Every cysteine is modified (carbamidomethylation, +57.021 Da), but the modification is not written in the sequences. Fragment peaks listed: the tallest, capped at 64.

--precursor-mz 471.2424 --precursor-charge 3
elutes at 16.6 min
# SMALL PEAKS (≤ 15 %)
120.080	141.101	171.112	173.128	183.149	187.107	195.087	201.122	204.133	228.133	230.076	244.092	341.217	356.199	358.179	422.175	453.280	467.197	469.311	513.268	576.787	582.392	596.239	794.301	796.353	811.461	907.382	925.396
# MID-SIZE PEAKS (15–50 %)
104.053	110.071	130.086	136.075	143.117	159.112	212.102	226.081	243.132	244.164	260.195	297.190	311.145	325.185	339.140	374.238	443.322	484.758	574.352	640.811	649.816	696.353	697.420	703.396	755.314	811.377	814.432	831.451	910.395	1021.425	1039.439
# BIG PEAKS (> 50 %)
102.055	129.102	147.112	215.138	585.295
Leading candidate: IEGSGHQESLNIK
Conf.: 99%
Runners-up: none
PTMs: none
Monoisotopic mass: 1410.7103 Da
Intensity explained: 61%
Bonds covered: 11 of 12
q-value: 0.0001
Peak labels:
147.112 → y1+
260.195 → y2+
374.238 → y3+
244.164 → y4++
574.352 → y5+
703.396 → y6+
831.451 → y7+
484.758 → y8++
513.268 → y9++
585.295 → y11++
649.816 → y12++
243.132 → b2+
925.396 → b9+
129.102 → y1-H2O+
130.086 → y1-NH3+
469.311 → y4-H2O+
814.432 → y7-NH3+
576.787 → y11-NH3++
640.811 → y12-H2O++
907.382 → b9-H2O+
215.138 → a2+
173.128 → int(SL-CO)
195.087 → int(GH)
201.122 → int(SL)
228.133 → int(LN)
339.140 → int(GSGH)
341.217 → int(LNI)
102.055 → Imm-E
110.071 → Imm-H

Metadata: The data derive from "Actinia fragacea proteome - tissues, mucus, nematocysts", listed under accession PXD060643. Source species: Actinia fragacea. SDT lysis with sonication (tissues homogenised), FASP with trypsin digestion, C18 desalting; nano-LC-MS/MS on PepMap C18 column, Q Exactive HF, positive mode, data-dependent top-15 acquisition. The sample: extract: SDT buffer protein extract, trypsin digest. Digest: trypsin. MS2 spectra: HCD, acquired on Q Exactive HF.